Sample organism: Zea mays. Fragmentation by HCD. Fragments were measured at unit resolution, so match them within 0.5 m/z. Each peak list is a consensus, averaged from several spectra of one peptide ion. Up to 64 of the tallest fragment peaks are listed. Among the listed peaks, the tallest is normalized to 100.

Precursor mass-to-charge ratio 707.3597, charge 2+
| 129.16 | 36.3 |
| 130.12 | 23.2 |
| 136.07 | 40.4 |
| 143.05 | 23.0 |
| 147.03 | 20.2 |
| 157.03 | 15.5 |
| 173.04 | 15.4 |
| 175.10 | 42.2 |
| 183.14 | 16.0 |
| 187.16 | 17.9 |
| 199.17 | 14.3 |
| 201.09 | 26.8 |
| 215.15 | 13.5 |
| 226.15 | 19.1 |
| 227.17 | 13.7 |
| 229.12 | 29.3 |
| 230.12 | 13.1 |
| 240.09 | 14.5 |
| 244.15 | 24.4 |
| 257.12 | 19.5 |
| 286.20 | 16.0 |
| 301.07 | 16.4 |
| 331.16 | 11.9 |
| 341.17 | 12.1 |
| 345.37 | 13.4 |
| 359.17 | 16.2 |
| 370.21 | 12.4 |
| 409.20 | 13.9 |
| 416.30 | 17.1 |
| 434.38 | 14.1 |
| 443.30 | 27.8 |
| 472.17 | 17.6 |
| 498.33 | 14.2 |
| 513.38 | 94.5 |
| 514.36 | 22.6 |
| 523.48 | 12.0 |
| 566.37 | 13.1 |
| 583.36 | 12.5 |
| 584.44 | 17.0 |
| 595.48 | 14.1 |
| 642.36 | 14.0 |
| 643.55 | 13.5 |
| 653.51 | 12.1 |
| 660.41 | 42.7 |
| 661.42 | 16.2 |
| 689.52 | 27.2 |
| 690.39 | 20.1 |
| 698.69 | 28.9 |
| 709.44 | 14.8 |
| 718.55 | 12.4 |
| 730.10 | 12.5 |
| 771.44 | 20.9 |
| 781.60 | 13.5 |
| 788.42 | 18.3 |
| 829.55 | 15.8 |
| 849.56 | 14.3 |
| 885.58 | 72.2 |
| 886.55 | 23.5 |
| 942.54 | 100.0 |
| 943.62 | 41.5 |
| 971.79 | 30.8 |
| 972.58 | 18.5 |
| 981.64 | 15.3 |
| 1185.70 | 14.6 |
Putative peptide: LDGGEGPQFPAAVR, 99%
Chemical formula: C62H96N18O20; Explained intensity: 47%; Bond coverage: 10 of 13; From protein: Ent-copalyl diphosphate synthase 2, chloroplastic (CPPS2, A0A1D6K6U5); Species: Zea mays; Stretches of unproven order: L1-D2, G4-E5, A12-V13
Fragment annotation: y1 (175.10) | y3 (345.37) | y4 (416.30) | y5 (513.38) | y6 (660.41) | y7 (788.42) | y8 (885.58) | y8²⁺ (443.30) | y9 (942.54) | y12 (1185.70) | b2 (229.12) | b3 (286.20) | b5 (472.17) | y6-H2O (642.36) | y7-NH3 (771.44) | a2 (201.09) | y5 iso1 (514.36) | y6 iso1 (661.42) | y8 iso1 (886.55) | y9 iso1 (943.62)